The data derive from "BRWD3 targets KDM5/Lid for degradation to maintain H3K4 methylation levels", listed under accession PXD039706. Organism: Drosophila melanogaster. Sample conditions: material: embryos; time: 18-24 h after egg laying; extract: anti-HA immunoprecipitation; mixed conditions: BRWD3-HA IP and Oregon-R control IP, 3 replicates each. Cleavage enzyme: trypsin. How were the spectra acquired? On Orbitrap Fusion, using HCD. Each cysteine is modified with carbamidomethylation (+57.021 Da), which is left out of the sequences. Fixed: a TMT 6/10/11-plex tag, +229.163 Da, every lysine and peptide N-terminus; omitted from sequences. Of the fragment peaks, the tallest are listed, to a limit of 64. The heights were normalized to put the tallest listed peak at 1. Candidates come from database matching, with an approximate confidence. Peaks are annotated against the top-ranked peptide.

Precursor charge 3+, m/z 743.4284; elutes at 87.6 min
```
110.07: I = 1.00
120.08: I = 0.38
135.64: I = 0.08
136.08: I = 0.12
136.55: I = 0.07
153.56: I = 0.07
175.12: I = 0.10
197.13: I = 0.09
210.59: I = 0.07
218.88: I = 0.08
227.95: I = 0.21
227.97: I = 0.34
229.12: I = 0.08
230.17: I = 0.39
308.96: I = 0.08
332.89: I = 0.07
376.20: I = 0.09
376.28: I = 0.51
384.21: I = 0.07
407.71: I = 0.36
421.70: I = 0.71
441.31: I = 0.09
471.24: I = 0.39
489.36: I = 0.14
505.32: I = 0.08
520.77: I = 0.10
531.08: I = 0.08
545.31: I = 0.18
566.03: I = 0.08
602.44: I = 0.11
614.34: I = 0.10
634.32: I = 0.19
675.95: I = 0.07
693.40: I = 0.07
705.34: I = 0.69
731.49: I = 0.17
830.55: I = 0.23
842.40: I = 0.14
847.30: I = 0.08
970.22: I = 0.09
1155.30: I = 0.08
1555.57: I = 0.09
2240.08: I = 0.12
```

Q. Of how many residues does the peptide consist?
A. Number of residues: 16.

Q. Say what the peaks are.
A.
376.28 y1
489.36 y2
602.44 y3
731.49 y4
830.55 y5
545.31 b3
705.34 b4
842.40 b5
421.70 b5 2+
471.24 b6 2+
520.77 b7 2+
634.32 b10-H2O 2+
229.12 int EV
110.07 immonium H
230.17 intact tag

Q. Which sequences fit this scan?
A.
1) SEVCHVVTSGIVELLK (confidence 99%)

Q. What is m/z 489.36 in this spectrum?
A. The peak at m/z 489.36 is the ion y2, which here means the last 2 residues (LK), charge 1+.

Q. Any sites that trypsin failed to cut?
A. None were missed.